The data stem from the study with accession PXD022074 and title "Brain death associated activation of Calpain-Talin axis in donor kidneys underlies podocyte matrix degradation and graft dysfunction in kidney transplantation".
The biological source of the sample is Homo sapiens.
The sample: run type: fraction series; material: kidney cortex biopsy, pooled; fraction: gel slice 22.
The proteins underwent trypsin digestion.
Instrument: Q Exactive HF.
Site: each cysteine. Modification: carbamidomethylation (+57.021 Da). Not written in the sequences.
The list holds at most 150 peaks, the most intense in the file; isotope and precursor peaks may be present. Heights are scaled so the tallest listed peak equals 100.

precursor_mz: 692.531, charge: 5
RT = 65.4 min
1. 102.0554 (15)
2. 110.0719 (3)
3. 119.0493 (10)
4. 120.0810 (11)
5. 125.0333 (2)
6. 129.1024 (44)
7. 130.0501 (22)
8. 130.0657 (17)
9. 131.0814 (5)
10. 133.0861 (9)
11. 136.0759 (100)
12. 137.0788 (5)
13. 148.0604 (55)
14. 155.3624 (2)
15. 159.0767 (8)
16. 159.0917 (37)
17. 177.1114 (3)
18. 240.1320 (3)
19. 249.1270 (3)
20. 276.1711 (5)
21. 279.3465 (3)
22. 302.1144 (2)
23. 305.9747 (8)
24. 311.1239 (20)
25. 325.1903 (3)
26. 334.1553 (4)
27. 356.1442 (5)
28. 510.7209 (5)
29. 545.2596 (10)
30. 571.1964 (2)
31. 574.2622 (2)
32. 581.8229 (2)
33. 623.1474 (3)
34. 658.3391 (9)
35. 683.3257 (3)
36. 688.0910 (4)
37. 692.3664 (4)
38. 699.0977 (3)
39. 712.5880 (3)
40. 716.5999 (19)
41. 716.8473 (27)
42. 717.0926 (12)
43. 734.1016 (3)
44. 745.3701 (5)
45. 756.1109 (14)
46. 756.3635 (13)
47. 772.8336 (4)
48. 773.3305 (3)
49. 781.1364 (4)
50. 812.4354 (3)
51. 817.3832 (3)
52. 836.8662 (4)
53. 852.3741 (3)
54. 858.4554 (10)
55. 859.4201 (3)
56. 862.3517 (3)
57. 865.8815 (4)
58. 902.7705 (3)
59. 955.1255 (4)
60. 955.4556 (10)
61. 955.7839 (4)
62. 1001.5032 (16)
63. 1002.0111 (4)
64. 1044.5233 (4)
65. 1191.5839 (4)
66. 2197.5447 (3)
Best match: SAEKEISLWFKPEELVDYKSCAHDWVYE
Confidence in the match: 90%
Chemical formula: C159H228N36O49S
Monoisotopic mass: 3457.6177 Da
Share of listed intensity explained: 59%
Bonds covered: 10 of 27
Source protein: Nucleoside diphosphate kinase B (NME2, P22392)
Species: Homo sapiens
Measured neutral mass: 3457.619 Da
Order not fixed by the main ion series: S1-A2, E3-E5, F10-D17, Y18-D24, W25-V26
Fragment matches: immonium Y 136.0759, y1 148.0604, immonium W 159.0917, y1-H2O 130.0501, y2 311.1239, b17 2+ 1001.5032, immonium E 102.0554, immonium F 120.0810, b24 3+ isotope 955.4556, b5 545.2596, b8 858.4554, b6 658.3391, b2 159.0767, immonium Y isotope 137.0788, a2 131.0814, b7 745.3701, internal-FK 276.1711, internal-PEE 356.1442, b9 1044.5233, b17 2+ isotope 1002.0111, internal-WF 334.1553, b24 3+ 2nd isotope 955.7839, b24 3+ 955.1255, immonium H 110.0719, internal-PEELVD 683.3257, internal-DW 302.1144